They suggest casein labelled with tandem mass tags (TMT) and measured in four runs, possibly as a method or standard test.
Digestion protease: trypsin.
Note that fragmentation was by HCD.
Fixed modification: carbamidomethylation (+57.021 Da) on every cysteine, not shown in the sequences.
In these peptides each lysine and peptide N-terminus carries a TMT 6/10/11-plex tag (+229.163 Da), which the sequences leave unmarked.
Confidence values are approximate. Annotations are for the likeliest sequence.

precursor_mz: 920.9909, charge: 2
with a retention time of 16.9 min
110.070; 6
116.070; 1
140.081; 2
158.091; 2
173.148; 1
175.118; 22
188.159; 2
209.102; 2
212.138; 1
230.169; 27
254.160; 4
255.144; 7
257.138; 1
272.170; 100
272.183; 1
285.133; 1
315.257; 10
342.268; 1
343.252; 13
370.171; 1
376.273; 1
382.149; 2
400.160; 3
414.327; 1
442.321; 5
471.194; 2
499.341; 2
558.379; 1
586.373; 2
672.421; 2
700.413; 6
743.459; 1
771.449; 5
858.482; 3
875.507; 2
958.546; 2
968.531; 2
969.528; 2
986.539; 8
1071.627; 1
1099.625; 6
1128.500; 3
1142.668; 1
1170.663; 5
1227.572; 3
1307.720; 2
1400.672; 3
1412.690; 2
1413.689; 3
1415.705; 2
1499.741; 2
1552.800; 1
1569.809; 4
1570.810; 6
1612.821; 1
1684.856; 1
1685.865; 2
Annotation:
  175.118 y1 +R
  272.170 y2 +P
  343.252 b1 +I
  442.321 b2 +V
  499.341 b3 +G
  586.373 b4 +S
  700.413 b5 +N
  771.449 b6 +A
  858.482 b7 +S
  986.539 b8 +Q
  1099.625 b9 +L
  1170.663 b10 +A
  1307.720 b11 +H
  1569.809 b13 +FD
  158.091 y1-17
  254.160 y2-18
  255.144 y2-17
  370.171 y3-17
  968.531 b8-18
  1552.800 b13-17
  315.257 a1
  414.327 a2
  558.379 a4
  672.421 a5
  743.459 a6
  958.546 a8
  1071.627 a9
  1142.668 a10
  209.102 internal AH
  257.138 internal HF-28
  285.133 internal HF
  400.160 internal HFD
  471.194 internal AHFD
  110.070 immonium H
  230.169 tag ion
  969.528 b8-18+i
  1570.810 b13+i
Match: IVGSNASQLAHFDPR - almost certain
Mods: only the fixed ones
Formula: C78[13C]4H130N23[15N]O24
Precursor mass error: -6.6 ppm
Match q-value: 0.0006
Observed mass: 1839.967 Da
Order taken from the database: F12-D13